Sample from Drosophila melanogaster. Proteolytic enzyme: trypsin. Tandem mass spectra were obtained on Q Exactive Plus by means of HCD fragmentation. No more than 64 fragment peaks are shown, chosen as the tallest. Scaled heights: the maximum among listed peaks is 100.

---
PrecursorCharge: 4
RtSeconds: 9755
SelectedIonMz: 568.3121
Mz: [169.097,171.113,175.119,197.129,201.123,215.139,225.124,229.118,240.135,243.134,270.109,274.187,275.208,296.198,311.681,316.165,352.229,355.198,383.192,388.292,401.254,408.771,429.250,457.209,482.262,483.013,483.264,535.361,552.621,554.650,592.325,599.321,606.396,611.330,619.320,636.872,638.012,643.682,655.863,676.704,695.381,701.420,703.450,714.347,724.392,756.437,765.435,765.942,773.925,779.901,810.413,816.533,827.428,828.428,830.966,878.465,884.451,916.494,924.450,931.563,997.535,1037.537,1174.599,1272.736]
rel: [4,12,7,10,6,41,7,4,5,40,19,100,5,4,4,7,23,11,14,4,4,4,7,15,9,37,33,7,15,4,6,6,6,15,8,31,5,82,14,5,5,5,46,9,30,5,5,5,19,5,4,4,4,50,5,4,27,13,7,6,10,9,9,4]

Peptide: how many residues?
21 amino acid residues.

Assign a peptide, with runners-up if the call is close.
ELVPGDIVHLNVGDRVPADVR 99%

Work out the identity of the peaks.
169.097 int. PA, 175.119 y1, 197.129 int. VP, 201.123 int. DI-CO, 215.139 a2, 225.124 b2-H2O, 229.118 int. DI, 243.134 b2, 270.109 int. PGD, 274.187 y2, 383.192 int. PGDI, 482.262 int. PGDIV, 483.013 y18 4+, 483.264 y13 3+, 592.325 y16 3+, 599.321 y11 2+, 611.330 y17 3+, 619.320 int. PGDIVH, 643.682 y18 3+, 655.863 y12 2+, 676.704 y19 3+, 724.392 b7, 773.925 y14 2+, 916.494 y17 2+
Likely interfering peptide: GIEKPPFDLPAFIKK/3 at m/z 567.33, with 171.113 b2, 275.208 y2, 388.292 y3, 535.361 y4, 606.396 y5, 703.450 y6, 816.533 y7, 884.451 b8, 931.563 y8, 997.535 b9, 1272.736 y11